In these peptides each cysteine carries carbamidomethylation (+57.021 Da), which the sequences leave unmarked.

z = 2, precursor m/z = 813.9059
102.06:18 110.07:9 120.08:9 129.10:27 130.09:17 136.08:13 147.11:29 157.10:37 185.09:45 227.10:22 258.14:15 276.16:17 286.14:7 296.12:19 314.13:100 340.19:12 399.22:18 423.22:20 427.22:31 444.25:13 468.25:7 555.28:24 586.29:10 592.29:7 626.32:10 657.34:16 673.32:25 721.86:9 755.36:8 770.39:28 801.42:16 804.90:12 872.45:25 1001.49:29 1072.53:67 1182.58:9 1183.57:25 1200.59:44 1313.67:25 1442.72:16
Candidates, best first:
* SPELQAEAKSYFEK, probability 99%
Monoisotopic mass: 1625.7937 Da
Backbone bonds with an ion: 13 of 13
Protein match: Apolipoprotein A-II (APOA2, P02652)
Organism: Homo sapiens
Observed mass: 1625.797 Da
Order not fixed by the main ion series: none
Fragment ions: 314.13 b3 | 1072.53 y9 | 185.09 b2 | 1200.59 y10 | 157.10 a2 | 427.22 b4 | 147.11 y1 | 1001.49 y8 | 770.39 y13++ | 129.10 y1-H2O | 872.45 y7 | 1313.67 y11 | 1183.57 y10-NH3 | 673.32 y5 | 555.28 b5 | 227.10 internal PE | 423.22 y3 | 296.12 b3-H2O | 399.22 a4 | 102.06 immonium E | 130.09 y1-NH3 | 276.16 y2 | 801.42 y6 | 1442.72 y12 | 657.34 y11++ | 258.14 y2-H2O | 136.08 immonium Y | 804.90 p-H2O++ | 340.19 internal PEL | 586.29 y4 | 626.32 b6 | 1182.58 y10-H2O | 721.86 y12++ | 120.08 immonium F | 755.36 b7 | 592.29 y10-NH3++ | 286.14 a3 | 468.25 internal PELQ

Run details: Organism: Homo sapiens. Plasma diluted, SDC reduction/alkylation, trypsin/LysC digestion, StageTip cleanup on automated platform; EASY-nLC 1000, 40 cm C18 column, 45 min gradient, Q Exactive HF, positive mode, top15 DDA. Conditions of this sample: material: blood plasma; clinical group: obesity; extract: undepleted plasma digest. Proteins were proteolysed with trypsin. The spectra were recorded with HCD fragmentation.